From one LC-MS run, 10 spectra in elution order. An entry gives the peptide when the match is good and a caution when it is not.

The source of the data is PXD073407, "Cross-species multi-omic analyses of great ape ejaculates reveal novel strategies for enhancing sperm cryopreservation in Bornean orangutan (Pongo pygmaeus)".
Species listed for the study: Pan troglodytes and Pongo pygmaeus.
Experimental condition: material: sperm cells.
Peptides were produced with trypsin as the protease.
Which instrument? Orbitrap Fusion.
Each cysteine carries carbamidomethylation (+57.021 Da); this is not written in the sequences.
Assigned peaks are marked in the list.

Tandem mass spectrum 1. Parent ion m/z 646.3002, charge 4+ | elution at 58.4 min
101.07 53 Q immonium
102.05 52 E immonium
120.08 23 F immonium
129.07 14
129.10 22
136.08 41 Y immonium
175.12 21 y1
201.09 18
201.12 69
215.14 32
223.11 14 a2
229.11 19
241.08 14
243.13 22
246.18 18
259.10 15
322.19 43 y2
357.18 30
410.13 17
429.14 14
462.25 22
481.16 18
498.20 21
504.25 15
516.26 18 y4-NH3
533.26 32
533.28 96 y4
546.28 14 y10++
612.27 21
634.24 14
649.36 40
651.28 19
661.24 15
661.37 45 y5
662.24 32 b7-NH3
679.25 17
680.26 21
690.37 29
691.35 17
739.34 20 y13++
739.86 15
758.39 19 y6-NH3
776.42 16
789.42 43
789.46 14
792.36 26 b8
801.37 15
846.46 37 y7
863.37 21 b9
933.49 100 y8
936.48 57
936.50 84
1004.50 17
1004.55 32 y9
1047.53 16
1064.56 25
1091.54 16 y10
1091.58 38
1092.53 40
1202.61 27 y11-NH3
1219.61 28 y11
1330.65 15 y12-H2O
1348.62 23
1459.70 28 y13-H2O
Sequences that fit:
* YSNDGAALAELEEQSASANKPNFR (near certain)
Mass error: -12.7 ppm
Observed mass: 2581.172 Da
Residues whose order the peaks leave open: Y1-L8, E10-L11, A18-N19, P21-N22

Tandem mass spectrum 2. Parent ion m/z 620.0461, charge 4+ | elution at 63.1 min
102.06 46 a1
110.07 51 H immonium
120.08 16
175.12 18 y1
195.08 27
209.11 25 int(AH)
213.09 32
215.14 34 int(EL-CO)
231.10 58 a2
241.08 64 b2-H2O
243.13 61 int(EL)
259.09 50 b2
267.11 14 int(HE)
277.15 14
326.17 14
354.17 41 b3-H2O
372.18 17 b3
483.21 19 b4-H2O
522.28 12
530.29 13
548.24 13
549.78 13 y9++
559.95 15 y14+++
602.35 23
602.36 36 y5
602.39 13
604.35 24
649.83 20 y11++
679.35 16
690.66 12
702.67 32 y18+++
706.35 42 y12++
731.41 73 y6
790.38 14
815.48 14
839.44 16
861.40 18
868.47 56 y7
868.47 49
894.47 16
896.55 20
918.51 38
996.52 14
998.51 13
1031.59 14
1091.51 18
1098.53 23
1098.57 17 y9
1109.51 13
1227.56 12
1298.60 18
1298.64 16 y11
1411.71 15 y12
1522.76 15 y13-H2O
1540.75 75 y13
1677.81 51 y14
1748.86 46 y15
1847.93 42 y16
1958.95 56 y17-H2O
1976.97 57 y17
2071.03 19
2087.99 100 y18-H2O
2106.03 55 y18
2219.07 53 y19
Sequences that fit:
* EELEEVAHELAETEHENTVLR (near certain)
Mass error: -6.6 ppm
Observed mass: 2476.155 Da
Residues whose order the peaks leave open: A11-E12, T13-E14, N17-L20

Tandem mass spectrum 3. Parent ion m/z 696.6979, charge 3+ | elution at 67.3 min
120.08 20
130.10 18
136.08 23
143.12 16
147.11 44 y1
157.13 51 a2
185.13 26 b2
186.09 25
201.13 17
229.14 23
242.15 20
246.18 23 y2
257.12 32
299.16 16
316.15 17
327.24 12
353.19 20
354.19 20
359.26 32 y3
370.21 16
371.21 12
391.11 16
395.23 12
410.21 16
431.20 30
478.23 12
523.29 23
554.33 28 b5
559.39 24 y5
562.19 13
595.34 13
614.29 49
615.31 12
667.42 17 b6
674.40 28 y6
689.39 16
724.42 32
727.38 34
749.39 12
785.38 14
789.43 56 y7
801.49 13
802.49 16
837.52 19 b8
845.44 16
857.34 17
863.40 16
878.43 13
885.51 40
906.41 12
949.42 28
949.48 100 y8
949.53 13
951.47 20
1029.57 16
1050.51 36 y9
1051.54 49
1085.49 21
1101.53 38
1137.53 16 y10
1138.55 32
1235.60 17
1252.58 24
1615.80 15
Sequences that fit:
* AILQQLGLNSTCDDSILVK (near certain)
Mass error: -10.2 ppm
Observed mass: 2087.072 Da
Residues whose order the peaks leave open: A1-I2, L3-Q5, G7-L8, S15-I16

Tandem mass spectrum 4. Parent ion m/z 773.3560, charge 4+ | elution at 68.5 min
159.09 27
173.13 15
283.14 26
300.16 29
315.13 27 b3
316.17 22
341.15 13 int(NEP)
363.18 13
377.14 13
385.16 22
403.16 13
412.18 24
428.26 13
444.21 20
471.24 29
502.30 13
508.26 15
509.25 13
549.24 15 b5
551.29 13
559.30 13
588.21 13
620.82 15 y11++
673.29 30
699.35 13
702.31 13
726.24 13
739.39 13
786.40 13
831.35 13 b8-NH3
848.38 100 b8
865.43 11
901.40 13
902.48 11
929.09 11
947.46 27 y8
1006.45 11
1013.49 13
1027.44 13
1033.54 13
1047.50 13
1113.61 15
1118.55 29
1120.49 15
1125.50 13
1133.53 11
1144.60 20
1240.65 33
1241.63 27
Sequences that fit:
* DAQSFVEAAGTTNFPANEPPVVPDESCLK (toss-up)
Observed mass: 3089.395 Da

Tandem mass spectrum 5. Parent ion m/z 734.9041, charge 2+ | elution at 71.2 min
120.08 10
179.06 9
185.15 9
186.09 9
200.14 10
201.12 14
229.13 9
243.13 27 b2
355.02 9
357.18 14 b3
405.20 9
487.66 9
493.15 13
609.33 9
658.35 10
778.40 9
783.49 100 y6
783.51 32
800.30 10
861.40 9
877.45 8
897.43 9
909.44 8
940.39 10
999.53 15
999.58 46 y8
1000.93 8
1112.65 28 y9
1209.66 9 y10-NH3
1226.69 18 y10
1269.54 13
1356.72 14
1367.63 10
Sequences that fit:
* LENITDPVWLLR (very likely)
Mass error: -10.1 ppm
Observed mass: 1467.794 Da
Residues whose order the peaks leave open: L1-E2, T5-D6, P7-R12

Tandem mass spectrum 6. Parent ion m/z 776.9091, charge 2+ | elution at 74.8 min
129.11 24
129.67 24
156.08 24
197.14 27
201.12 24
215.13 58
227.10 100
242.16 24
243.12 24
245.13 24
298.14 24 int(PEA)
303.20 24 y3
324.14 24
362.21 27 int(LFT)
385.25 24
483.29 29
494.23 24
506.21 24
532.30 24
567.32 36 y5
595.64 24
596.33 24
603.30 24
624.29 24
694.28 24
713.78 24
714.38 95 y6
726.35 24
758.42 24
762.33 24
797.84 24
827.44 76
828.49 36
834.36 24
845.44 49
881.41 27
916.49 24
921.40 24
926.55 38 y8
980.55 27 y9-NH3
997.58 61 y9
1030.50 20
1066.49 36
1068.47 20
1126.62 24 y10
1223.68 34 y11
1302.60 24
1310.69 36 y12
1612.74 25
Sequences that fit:
* ELSPEAVLFTYVGK (near certain)
Mass error: -9.5 ppm
Observed mass: 1551.804 Da
Residues whose order the peaks leave open: E1-L2, V7-L8, T10-Y11, V12-K14

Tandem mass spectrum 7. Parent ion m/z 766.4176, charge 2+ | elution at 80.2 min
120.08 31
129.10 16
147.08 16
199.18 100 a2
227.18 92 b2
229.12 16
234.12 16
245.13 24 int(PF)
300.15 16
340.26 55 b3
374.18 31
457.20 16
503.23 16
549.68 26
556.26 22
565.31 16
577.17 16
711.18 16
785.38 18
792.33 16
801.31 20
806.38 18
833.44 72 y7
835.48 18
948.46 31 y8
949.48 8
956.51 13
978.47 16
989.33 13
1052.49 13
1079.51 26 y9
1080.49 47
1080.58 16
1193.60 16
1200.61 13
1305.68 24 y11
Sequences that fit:
* LIILMDPFEEALK (very likely)
Mass error: -10.5 ppm
Observed mass: 1530.821 Da
Residues whose order the peaks leave open: P7-K13

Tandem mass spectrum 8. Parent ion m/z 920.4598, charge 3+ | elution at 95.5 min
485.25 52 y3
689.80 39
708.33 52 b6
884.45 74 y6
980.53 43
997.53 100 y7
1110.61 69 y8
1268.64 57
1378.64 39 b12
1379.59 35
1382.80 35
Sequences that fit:
* DENLHVLNEDQALSALINWVYFR (very likely)
Mass error: -5.0 ppm
Observed mass: 2758.358 Da
Residues whose order the peaks leave open: D1-V6, L7-A12, L13-A15, N18-V20, Y21-R23

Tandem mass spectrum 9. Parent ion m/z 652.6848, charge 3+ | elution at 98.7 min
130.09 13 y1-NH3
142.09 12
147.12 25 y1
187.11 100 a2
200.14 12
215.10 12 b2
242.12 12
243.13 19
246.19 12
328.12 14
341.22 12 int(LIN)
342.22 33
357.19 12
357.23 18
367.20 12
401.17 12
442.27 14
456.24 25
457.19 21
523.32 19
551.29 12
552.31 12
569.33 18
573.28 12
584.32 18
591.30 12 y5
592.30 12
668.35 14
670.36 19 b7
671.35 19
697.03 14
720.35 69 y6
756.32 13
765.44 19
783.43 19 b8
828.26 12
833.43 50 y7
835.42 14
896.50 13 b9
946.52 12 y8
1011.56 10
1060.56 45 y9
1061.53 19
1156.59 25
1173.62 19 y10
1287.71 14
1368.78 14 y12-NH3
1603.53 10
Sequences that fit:
* DVGGLEVLINLLETDEVK (very likely)
Mass error: -7.0 ppm
Observed mass: 1955.033 Da
Residues whose order the peaks leave open: D1-V2, G3-V7, T14-V17

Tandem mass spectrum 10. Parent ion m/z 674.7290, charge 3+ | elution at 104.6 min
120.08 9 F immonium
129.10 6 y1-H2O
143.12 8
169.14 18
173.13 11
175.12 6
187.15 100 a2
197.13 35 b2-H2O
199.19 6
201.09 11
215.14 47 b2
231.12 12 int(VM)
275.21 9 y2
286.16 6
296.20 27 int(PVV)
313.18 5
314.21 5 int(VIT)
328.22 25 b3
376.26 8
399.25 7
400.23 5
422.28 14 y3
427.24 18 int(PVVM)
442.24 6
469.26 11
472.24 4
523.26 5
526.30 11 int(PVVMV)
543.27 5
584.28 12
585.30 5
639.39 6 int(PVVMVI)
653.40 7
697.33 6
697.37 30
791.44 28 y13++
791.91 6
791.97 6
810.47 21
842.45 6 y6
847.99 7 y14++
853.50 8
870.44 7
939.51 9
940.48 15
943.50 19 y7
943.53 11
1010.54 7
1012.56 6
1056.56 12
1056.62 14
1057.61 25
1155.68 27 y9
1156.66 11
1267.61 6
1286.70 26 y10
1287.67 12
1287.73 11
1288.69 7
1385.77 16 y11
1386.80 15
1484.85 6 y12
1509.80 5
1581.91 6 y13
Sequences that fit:
* TLLLPVVMVITCFIFKK (near certain)
Mass error: -8.4 ppm
Observed mass: 2021.165 Da
Residues whose order the peaks leave open: T1-L2, V9-I10, C12-I14